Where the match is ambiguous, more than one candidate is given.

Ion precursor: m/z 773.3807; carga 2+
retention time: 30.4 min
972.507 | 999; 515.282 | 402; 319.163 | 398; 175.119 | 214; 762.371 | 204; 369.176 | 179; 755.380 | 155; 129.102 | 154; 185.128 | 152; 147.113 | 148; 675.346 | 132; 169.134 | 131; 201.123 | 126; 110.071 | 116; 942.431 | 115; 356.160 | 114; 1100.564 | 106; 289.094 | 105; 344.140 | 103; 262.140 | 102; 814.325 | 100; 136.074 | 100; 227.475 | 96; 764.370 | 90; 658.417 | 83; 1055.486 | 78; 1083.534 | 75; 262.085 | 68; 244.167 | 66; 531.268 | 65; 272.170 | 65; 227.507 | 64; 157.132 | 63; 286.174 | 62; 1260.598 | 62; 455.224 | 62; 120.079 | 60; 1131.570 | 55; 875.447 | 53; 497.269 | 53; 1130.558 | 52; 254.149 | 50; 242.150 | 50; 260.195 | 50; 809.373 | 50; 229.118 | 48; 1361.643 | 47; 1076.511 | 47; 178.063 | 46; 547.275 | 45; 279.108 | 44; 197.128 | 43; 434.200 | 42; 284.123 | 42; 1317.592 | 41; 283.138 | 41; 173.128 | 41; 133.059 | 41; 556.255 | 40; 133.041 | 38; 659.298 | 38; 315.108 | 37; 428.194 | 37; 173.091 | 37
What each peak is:
ion	m/z
y1	175.119
y4	434.200
y5	547.275
y7	675.346
y8	762.371
y9	875.447
y10	972.507
y11	1100.564
y12	1260.598
y13	1361.643
b2	185.128
b3	286.174
y11-NH3	1083.534
b4-H2O	428.194
b5-H2O	556.255
a2	157.132
precursor-H2O^2	764.370
internal GAL	242.150
immonium C(cam)	133.041
Rank 1: IATC(cam)QPLSGALDSGR
ID confidence: fairly high
Modified residues: carbamidomethylation on C4
Monoisotopic mass: 1544.7617 Da
Matched intensity: 38%
Cleavages seen: 10 of 14
Source protein: Prominin 2 (PROM2, E1BM92)
Protein positions: 752-766
Precursor neutral mass: 1544.747 Da

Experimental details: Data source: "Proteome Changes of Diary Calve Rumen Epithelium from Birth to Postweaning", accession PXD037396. Species: Bos taurus. Digestion was done with trypsin. For these measurements the instrument was Q Exactive HF and fragmentation was done by HCD.